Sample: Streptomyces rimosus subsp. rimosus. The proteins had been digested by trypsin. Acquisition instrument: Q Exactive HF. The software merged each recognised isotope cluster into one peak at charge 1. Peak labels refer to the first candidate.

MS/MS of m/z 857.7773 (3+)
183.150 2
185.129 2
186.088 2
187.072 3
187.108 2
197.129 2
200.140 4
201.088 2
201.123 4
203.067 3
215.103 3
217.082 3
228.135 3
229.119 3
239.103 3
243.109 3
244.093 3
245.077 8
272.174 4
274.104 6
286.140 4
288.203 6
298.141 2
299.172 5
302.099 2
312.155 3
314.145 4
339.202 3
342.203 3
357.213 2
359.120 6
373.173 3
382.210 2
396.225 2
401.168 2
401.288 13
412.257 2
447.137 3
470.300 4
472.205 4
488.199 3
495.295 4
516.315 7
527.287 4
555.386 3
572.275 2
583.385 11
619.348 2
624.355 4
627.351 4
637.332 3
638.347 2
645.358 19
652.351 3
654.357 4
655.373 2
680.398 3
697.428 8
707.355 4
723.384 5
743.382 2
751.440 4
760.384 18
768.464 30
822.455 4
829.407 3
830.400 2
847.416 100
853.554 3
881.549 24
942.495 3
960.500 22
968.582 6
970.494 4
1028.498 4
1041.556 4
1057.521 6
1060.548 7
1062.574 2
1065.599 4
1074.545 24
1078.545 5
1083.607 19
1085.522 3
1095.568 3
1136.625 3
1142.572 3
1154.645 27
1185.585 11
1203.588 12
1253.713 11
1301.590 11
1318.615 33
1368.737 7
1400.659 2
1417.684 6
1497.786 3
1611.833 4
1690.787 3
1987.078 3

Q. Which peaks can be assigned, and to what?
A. 288.203 y2 +LR, 401.288 y3 +I, 516.315 y4 +D, 645.358 y5 +E, 760.384 y6 +D, 847.416 y7 +S, 960.500 y8 +I, 1074.545 y9 +N, 1203.588 y10 +E, 1318.615 y11 +D, 1417.684 y12 +V, 1690.787 y15 +SDA, 357.213 b3 +KLD, 470.300 b4 +L, 583.385 b5 +I, 697.428 b6 +N, 768.464 b7 +A, 881.549 b8 +I, 968.582 b9 +S, 1083.607 b10 +D, 1154.645 b11 +A, 1253.713 b12 +V, 1368.737 b13 +D, 1497.786 b14 +E, 1611.833 b15 +N, 1142.572 b21 2+, 829.407 y7-H2O, 830.400 y7-NH3, 942.495 y8-H2O, 1057.521 y9-NH3, 1185.585 y10-H2O, 1301.590 y11-NH3, 1400.659 y12-NH3, 339.202 b3-H2O, 680.398 b6-NH3, 751.440 b7-NH3, 1065.599 b10-H2O, 1136.625 b11-H2O, 555.386 a5, 853.554 a8, 185.129 int(AI), 186.088 int(NA), 187.072 int(DA), 187.108 int(VD-CO), 200.140 int(IN-CO), 201.123 int(IS), 203.067 int(SD), 215.103 int(VD), 217.082 int(DE-CO), 228.135 int(IN), 229.119 int(LD), 244.093 int(EN), 245.077 int(DE), 274.104 int(SDA), 286.140 int(DAV), 299.172 int(INA), 342.203 int(LDL), 359.120 int(DEN), 373.173 int(SDAV), 401.168 int(DAVD), 412.257 int(LINA), 447.137 int(SDED), 472.205 int(DENI)

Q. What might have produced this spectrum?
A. KLDLINAISDAVDENISDEDILR
Estimated confidence: confident, 99%

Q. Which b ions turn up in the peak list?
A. b3, b4, b5, b6, b7, b8, b9, b10, b11, b12, b13, b14, b15 and b21.

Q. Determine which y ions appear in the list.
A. y2, y3, y4, y5, y6, y7, y8, y9, y10, y11, y12 and y15.

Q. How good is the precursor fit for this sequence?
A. Taking 857.7765 as the calculated m/z, the error equals +1.0 ppm.

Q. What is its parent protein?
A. Dihydroxy-acid dehydratase (ilvD, A0ABY3Z167), residues 172 to 194.